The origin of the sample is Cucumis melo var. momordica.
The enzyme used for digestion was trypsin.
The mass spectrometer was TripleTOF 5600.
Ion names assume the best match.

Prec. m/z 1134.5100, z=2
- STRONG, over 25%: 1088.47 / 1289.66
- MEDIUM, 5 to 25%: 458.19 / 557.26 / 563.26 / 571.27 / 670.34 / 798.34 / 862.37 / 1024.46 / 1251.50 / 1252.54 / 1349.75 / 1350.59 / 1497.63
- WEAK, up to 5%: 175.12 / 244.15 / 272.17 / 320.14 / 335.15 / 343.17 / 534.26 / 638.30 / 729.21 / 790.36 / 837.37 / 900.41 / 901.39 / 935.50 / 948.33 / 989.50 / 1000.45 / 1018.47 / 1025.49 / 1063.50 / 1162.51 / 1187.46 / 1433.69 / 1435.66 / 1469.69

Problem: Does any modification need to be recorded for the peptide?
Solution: Yes, it bears oxidation on M8, carbamidomethylation on C15 and oxidation on M16.

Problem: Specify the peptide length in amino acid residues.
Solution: Number of residues: 18.

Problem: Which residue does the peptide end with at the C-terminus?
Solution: R (arginine).

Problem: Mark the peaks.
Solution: {"y1+": 175.12, "y2+": 272.17, "b3+": 343.17, "b5+": 571.27, "b6+": 670.34, "y6+": 862.37, "b8-H2O+": 900.41, "b8-NH3+": 901.39, "b9-NH3+": 1000.45, "y8-CH4SO+": 1024.46, "y8+": 1088.47, "y10+": 1350.59, "y11+": 1497.63}

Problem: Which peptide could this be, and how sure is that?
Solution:
- INDLDVTM[Oxidation]VYPEPWC[Carbamidomethyl]M[Oxidation]PR, very strong, 98%

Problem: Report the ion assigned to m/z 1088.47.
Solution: At m/z 1088.47: y8+, corresponding to the last 8 residues (PEPWCMPR), charge 1+.

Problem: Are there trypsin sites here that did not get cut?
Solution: None.